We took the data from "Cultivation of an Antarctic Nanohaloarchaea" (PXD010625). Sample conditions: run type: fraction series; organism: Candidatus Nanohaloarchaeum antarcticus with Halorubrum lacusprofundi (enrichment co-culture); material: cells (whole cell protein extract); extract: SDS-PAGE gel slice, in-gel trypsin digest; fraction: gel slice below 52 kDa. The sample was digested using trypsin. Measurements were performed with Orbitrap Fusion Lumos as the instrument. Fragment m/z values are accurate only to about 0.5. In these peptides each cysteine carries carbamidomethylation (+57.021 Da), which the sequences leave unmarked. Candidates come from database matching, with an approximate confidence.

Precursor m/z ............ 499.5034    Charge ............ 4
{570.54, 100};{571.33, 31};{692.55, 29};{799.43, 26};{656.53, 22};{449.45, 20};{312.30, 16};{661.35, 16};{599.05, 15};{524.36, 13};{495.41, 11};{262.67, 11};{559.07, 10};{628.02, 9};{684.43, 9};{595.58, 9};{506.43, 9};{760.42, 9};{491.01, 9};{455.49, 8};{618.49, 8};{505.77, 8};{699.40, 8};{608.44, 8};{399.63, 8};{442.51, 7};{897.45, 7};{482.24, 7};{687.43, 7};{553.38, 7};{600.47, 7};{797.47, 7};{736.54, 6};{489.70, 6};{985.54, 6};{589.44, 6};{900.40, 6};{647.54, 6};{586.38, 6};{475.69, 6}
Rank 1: ERVGEIDWLHVHPDHR (99%)
Modifications: none
Molecular formula: C88H131N29O25
Calculated mass: 1993.9871 Da
Error: -1.3 ppm
Intensity explained: 64%
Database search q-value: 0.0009
Precursor neutral mass: 1993.984 Da
Order not shown by the fragments: E1-R2, V3-E5, P13-D14, H15-R16
Peak identities: y14^3 = 570.54 | b7 = 799.43 | y10^2 = 656.53 | y7^2 = 449.45 | y2 = 312.30 | y5 = 661.35 | y9^2 = 599.05 | y4 = 524.36 | prec-H2O^4 = 495.41 | y4^2 = 262.67 | b6 = 684.43 | y6 = 760.42 | b10^2 = 618.49 | y8^2 = 505.77 | y9^3 = 399.63 | y7 = 897.45 | b5-H2O = 553.38 | b12^2 = 736.54 | b8 = 985.54 | y10-H2O^2 = 647.54 | y11^3 = 475.69